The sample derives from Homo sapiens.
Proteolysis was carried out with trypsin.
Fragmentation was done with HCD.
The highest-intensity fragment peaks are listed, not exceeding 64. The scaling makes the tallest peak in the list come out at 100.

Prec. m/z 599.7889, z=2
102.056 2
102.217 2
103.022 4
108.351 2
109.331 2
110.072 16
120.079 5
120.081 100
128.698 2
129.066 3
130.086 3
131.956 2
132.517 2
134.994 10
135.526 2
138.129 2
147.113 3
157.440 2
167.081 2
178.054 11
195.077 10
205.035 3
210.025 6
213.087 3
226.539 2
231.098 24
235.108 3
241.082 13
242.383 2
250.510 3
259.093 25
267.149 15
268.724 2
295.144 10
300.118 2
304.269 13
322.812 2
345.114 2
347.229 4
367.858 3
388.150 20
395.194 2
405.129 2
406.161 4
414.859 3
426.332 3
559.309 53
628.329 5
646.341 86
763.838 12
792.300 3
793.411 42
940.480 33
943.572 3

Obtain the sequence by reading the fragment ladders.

Neutral mass 1197.563 Da (precursor m/z 599.7889, 2+).

Stepping through the y ions from the C-terminus, beginning from water plus a proton (19.018):
y1 147.113: +128.095 = K
y3 347.229: +200.116 = perhaps L/I + S, or T + V (order unknown)
y5 559.309: +212.080 = perhaps D + P (order unknown)
y6 646.341: +87.032 = S
y7 793.411: +147.070 = F
y8 940.480: +147.069 = F
From the last y ion to the intact peptide (MH+): 258.09 = perhaps E + E

b series | from N-terminus | start H+ (1.007):
b2 259.093: +258.086 = perhaps E + E
b3 406.161: +147.068 = F

Together the steps give [gap 258.086]FFS[gap 212.080][gap 200.116]K, with each open stretch written as its mass.

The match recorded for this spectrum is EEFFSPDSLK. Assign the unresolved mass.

EE accounts for the 258.086 gap (calc. 258.085).
PD accounts for the 212.080 gap (calc. 212.080).
SL accounts for the 200.116 gap (calc. 200.116).
Calculated mass 1197.555 Da; observed 1197.563 Da.

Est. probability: 99%
Fragment ions: Imm-F = 120.081, y6+ = 646.341, y5+ = 559.309, y7+ = 793.411, y8+ = 940.480, b2+ = 259.093, a2+ = 231.098, b3-H2O+ = 388.150, internal FF-CO = 267.149, b2-H2O+ = 241.082, internal FF = 295.144, y6-H2O+ = 628.329, y3+ = 347.229, b3+ = 406.161, internal PD = 213.087, internal FS = 235.108, y1+ = 147.113, y1-NH3+ = 130.086, internal SPD = 300.118, a1+ = 102.056